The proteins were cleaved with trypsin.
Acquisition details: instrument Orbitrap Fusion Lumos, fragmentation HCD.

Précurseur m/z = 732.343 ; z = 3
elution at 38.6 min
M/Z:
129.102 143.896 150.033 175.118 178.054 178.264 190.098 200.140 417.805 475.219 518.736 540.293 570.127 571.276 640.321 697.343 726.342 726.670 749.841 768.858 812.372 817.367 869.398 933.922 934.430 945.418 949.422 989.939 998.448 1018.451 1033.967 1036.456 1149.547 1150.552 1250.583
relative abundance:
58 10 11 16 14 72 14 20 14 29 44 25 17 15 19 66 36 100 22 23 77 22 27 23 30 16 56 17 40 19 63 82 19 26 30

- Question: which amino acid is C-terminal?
  That is arginine (R).

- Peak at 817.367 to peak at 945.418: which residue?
  The distance between the peaks is 128.051, which fits the residue mass of glutamine (Q), 128.059.

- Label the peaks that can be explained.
    726.670 parent-17(3+)
  1036.456 y9
  812.372 y7
  697.343 y6
  1033.967 y19(2+)
  949.422 y8
  518.736 y9(2+)
  998.448 y18(2+)
  726.342 parent-18(3+)
  1250.583 y11
  934.430 y17(2+) 13C
  475.219 y8(2+)
  869.398 y16(2+)
  1150.552 y10 13C
  768.858 y14(2+)
  933.922 y17(2+)
  749.841 b14(2+)
  817.367 b8
  200.140 b2
  1018.451 y9-18
  1149.547 y10
  640.321 y5
  989.939 y18-17(2+)
  945.418 b9
  175.118 y1
  571.276 b11-18(2+)

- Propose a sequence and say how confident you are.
  1. KAEESNSAQTLSHDGGFFNR | 0.99